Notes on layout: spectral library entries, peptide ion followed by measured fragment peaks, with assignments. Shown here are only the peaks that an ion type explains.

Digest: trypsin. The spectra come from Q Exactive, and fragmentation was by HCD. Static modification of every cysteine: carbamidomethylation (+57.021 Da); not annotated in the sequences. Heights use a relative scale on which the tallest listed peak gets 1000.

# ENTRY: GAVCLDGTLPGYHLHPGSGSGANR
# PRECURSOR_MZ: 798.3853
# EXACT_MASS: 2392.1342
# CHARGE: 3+
"ProductMz","Intensity","ion"
"228.135","139","b3"
"260.107","91","internal-VC"
"388.165","103","b4"
"389.147","182","internal-CLD"
"417.217","106","y4"
"455.203","74","internal-PGYH"
"568.289","144","internal-PGYHL"
"595.295","84","y12 2+"
"753.864","848","y15 2+"
"802.381","1000","y9"
"810.406","156","y16 2+"
"889.440","332","y18 2+"
"939.440","385","y10"
"946.954","318","y19 2+"
"1003.499","182","y20 2+"
"1052.519","156","y11"
"1083.511","101","y21 2+"
"1189.588","102","y12"
"1506.722","166","y15"
END
ID confidence: very strong

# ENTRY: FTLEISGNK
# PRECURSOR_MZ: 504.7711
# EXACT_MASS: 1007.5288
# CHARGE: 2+
"ProductMz","Intensity","ion"
"74.060","25","Imm-T"
"84.081","72","Imm-K-NH3"
"86.097","464","Imm-L/I"
"87.056","22","Imm-N"
"102.055","26","Imm-E"
"120.081","1000","Imm-F"
"129.103","185","y1-H2O"
"130.087","28","y1-NH3"
"147.113","72","y1"
"187.144","113","internal-TL-CO"
"197.129","34","internal-TL-H2O"
"201.124","23","internal-IS"
"215.140","119","internal-TL"
"221.129","497","a2"
"231.114","185","b2-H2O"
"243.135","115","internal-LE"
"244.130","33","y2-NH3"
"249.124","214","b2"
"259.105","24","internal-SGN"
"261.157","55","y2"
"318.178","106","y3"
"344.199","72","b3-H2O"
"405.210","231","y4"
"518.295","201","y5"
"629.327","48","y6-H2O"
"647.337","178","y6"
"760.422","212","y7"
"861.473","57","y8"
END
ID confidence: very strong

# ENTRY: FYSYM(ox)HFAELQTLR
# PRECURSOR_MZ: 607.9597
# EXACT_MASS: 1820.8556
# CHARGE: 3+
"ProductMz","Intensity","ion"
"136.076","1000","Imm-Y"
"175.119","168","y1"
"223.108","117","internal-YS-CO"
"251.103","109","internal-YS"
"283.144","896","a2"
"311.138","115","b2"
"389.248","98","y3"
"517.307","132","y4"
"557.805","195","y9 2+"
"630.393","259","y5"
"724.371","205","y12-CH4SO 2+"
"756.366","172","y12 2+"
"756.867","234","y12 2+ 13C"
"759.436","288","y6"
"830.474","652","y7"
"977.547","598","y8"
"1114.607","329","y9"
END
ID confidence: very strong

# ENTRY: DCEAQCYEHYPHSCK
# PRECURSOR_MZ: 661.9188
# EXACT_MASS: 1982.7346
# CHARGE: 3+
"ProductMz","Intensity","ion"
"248.071","370","a2"
"276.065","761","b2"
"307.146","359","y2"
"394.175","640","y3"
"405.112","227","b3"
"453.146","167","internal-CYE"
"531.238","260","y4"
"610.283","295","y5-H2O"
"628.289","1000","y5"
"746.299","374","y11-NH3 2+"
"790.322","590","y12 2+"
"791.341","406","y6"
"845.846","184","y13-H2O 2+"
"846.343","266","y13-NH3 2+"
"854.844","219","y13 2+"
"928.420","155","y7"
END
ID confidence: very strong